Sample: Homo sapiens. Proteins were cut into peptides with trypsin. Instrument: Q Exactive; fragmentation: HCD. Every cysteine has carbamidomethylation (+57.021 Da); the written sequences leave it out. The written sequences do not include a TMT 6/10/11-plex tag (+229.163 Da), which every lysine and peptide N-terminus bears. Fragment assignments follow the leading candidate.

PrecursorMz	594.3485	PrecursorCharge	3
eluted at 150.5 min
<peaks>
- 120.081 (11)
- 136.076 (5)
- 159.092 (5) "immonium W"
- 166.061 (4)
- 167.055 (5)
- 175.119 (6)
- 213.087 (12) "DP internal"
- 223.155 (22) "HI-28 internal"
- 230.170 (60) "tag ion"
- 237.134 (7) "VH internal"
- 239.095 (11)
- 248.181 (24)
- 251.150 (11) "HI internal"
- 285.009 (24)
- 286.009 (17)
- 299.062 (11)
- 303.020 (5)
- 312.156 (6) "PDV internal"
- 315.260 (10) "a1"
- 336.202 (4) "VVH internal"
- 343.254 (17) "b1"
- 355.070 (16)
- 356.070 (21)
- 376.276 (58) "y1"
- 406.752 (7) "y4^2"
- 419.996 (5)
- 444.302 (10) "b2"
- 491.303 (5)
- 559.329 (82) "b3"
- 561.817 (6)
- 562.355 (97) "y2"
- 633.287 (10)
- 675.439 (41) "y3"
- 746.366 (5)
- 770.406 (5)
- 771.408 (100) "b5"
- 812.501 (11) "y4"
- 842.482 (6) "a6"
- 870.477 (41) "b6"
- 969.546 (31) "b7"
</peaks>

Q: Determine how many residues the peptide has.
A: It contains 11 residues.

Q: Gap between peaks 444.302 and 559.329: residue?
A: The step is 115.027; aspartate (D) has residue mass 115.027 and matches it.

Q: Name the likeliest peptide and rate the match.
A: ITDPDVVHIWK, confident

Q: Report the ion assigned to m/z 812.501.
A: At m/z 812.501 the ion is y4, which denotes the last 4 residues (HIWK), charge 1+.

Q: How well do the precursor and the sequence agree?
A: Calc. m/z 594.3502, error -2.9 ppm.

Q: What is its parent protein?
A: Plexin-C1 (PLXNC1, O60486), residues 1400 to 1410.